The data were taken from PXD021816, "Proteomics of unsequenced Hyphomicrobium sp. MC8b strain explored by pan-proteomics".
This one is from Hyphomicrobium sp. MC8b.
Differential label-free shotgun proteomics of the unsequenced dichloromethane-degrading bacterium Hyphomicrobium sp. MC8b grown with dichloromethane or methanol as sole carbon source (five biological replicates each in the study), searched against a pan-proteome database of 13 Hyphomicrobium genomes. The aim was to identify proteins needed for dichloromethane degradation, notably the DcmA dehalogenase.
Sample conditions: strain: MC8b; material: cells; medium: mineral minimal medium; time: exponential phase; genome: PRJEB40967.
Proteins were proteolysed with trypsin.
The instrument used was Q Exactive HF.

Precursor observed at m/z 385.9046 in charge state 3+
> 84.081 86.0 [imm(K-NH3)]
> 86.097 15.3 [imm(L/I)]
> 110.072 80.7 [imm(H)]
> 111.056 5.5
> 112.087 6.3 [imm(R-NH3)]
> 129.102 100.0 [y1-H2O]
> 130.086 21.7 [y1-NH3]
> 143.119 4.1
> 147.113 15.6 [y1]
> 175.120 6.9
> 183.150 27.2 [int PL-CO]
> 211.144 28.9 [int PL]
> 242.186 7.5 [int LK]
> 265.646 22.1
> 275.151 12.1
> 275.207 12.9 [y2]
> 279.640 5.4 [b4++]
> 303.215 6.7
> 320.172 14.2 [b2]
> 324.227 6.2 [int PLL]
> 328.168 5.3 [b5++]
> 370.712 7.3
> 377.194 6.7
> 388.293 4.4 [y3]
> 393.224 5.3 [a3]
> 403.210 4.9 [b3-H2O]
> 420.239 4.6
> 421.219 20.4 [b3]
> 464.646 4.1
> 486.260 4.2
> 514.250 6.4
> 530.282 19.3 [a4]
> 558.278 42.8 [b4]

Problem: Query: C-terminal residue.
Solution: Lysine, i.e. K.

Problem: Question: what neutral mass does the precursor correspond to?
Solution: From (m/z − 1.00728) × 3 we get 1154.692 Da.

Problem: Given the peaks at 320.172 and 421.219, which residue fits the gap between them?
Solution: The gap equals 101.047 and corresponds to threonine (T), which has a residue mass of 101.048.

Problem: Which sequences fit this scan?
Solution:
  RYTHPLLKK | 0.99

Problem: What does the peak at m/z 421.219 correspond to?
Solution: m/z 421.219 is identified as b3, representing the first 3 residues (RYT), charge 1+.

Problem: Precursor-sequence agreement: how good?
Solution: We calculate m/z 385.9047, so the error is -0.4 ppm.

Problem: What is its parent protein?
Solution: Small ribosomal subunit protein uS17 (rpsQ, A0A1I7NCU6, Hyphomicrobium facile), residues 26 to 34; it is shared, with other genes numbering 1.

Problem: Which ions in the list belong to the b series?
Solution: b2, b3, b4 and b5.